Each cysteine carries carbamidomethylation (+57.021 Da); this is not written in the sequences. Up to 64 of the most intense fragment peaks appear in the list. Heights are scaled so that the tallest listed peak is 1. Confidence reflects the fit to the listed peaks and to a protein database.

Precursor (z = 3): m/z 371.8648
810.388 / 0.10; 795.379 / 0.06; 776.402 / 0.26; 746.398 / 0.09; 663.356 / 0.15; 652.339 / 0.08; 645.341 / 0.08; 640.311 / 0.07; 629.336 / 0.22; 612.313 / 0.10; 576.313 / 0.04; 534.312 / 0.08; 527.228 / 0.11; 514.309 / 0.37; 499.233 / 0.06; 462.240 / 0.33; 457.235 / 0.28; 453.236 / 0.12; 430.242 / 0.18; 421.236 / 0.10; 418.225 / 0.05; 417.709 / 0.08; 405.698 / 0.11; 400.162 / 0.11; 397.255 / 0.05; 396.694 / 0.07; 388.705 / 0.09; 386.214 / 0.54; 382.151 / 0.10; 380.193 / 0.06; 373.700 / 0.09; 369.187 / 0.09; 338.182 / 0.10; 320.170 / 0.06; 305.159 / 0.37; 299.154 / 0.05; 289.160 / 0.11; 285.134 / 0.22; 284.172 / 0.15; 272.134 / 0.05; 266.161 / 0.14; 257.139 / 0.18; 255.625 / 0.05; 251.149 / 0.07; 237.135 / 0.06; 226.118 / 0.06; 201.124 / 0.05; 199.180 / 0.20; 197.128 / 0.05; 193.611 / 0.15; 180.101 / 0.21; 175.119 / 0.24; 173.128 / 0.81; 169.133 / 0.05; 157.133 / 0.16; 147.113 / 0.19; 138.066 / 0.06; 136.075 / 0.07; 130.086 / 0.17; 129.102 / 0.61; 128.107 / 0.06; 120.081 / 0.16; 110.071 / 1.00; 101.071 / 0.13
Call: TVHFDKPNR (prob. 99%)
Molecular formula: C49H76N16O14; Theoretical neutral mass: 1112.5727 Da; Precursor error: -0.1 ppm; Matched intensity: 55%; Bond coverage: 7 of 8; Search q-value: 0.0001; Protein: RAB11-binding protein RELCH (RELCH, Q9P260); Protein's organism: Homo sapiens; Residues the ladder does not order: T1-V2
Ions assigned: 110.071 (H immonium) | 120.081 (F immonium) | 173.128 (a2) | 175.119 (y1) | 193.611 (y3(2+)) | 201.124 (b2) | 237.135 (int(VH)) | 257.139 (int(HF-28)) | 272.134 (y2-17) | 285.134 (int(HF)) | 289.160 (y2) | 305.159 (y7(3+)) | 320.170 (b3-18) | 338.182 (b3) | 369.187 (y3-17) | 380.193 (y6-17(2+)) | 386.214 (y3) | 388.705 (y6(2+)) | 400.162 (int(HFD)) | 457.235 (y7(2+)) | 514.309 (y4) | 612.313 (y5-17) | 629.336 (y5) | 776.402 (y6)

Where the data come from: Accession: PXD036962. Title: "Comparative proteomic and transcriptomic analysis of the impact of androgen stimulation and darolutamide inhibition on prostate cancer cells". In terms of species, the sample is from Homo sapiens. Experimental condition: strain: VCaP; material: prostate cancer cell line. Cleavage enzyme: trypsin. The measurements used Q Exactive Plus as the mass spectrometer and HCD for fragmentation.